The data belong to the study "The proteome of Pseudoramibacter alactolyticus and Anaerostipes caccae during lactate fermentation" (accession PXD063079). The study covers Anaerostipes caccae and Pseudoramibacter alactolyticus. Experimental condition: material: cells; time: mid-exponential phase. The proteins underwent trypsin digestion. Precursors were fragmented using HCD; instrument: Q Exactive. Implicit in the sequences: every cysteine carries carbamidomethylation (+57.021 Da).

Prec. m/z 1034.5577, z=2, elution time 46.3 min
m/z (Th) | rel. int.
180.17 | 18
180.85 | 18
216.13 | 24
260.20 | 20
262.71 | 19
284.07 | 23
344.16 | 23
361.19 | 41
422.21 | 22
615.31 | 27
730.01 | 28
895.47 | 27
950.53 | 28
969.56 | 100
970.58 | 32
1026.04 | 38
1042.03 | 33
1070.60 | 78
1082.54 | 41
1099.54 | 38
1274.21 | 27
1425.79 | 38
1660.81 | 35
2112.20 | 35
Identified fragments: 260.20 = y2+ | 969.56 = y8+ | 1070.60 = y9+ | 1425.79 = y12+ | 216.13 = b2+ | 1099.54 = b9+ | 361.19 = b3-H2O+ | 1026.04 = prec-NH3++
Peptide call: SKYTYNQITPEIIEQLK (0.90)
Theoretical neutral mass: 2067.0888 Da
Precursor error: +5.8 ppm
Matched intensity: 46%
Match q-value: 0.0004
Species: Pseudoramibacter alactolyticus
Residues whose order the peaks leave open: S1-K2, Y3-Y5, N6-I8, P10-Q15, L16-K17